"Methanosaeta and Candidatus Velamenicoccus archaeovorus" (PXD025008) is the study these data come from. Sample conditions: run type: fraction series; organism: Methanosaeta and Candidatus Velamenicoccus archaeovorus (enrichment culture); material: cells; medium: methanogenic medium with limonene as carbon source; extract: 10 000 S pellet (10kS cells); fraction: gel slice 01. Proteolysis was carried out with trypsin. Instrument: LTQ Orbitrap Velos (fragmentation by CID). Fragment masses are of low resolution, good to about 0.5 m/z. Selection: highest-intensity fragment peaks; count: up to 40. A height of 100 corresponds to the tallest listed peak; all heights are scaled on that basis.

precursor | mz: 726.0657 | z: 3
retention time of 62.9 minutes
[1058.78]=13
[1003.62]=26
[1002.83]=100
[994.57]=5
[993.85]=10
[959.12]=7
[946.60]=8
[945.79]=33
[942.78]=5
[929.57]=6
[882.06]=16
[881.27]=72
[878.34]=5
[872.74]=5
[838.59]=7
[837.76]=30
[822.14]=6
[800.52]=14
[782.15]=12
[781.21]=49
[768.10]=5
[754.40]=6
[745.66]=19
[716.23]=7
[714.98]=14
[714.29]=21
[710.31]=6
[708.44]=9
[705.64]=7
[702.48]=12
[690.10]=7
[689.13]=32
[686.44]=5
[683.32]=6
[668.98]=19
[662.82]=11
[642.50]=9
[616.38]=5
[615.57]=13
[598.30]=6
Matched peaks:
598.30	b6-H2O
615.57	y12++ or b12-H2O++
642.50	y6
668.98	y19+++
689.13	y13++ or b13++
702.48	y20+++
745.66	y14++
768.10	b15++
781.21	y15++
800.52	y8 or b8
837.76	y16++
881.27	y17++
945.79	y18++
959.12	b19++
1002.83	y19++
Rank 1: ATNESIALFGDKEASGIVLLK
How sure: confident
Modified residues: none
Calculated monoisotopic mass: 2175.1787 Da
Intensity explained: 65%
Bonds covered: 9 of 20